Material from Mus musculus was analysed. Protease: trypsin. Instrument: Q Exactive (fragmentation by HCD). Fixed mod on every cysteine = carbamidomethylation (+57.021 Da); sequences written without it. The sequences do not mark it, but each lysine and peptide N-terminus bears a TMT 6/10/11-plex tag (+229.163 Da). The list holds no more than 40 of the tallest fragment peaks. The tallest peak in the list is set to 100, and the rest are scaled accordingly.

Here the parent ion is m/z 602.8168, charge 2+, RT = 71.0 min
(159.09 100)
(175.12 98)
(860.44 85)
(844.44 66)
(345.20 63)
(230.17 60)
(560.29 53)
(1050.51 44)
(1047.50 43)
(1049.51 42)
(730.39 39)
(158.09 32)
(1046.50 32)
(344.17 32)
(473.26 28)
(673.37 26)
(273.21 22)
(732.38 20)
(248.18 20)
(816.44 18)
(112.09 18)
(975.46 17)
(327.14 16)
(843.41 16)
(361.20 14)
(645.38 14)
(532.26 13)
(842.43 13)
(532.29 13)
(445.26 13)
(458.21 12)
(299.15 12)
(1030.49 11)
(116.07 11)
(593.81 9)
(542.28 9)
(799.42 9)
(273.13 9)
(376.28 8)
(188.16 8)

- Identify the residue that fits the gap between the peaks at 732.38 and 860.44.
  Measured gap 128.06 versus residue mass 128.06: a match to glutamine (Q).

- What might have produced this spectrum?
  DQSLGNWR, secure

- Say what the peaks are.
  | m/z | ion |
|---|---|
| 112.09 | Imm-R-NH3 |
| 158.09 | y1-NH3 |
| 159.09 | Imm-W |
| 175.12 | y1 |
| 230.17 | cleaved tag |
| 344.17 | y2-NH3 |
| 345.20 | b1 |
| 361.20 | y2 |
| 445.26 | a2 |
| 458.21 | y3-NH3 |
| 473.26 | b2 |
| 532.26 | y4 |
| 532.29 | a3 |
| 542.28 | b3-H2O |
| 560.29 | b3 |
| 593.81 | precursor-H2O++ |
| 645.38 | a4 |
| 673.37 | b4 |
| 730.39 | b5 |
| 732.38 | y6 |
| 816.44 | a6 |
| 842.43 | y7-H2O |
| 843.41 | y7-NH3 |
| 844.44 | b6 |
| 860.44 | y7 |

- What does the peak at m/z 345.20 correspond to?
  Assignment for m/z 345.20: b1, i.e. the first residue (D), charge 1+.

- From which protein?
  Lamin-B2 (Lmnb2, P21619), residues 471 to 478.

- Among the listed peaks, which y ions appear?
  y1, y2, y4, y6 and y7.

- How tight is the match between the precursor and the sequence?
  Against the calculated m/z of 602.8172, the error is -0.7 ppm.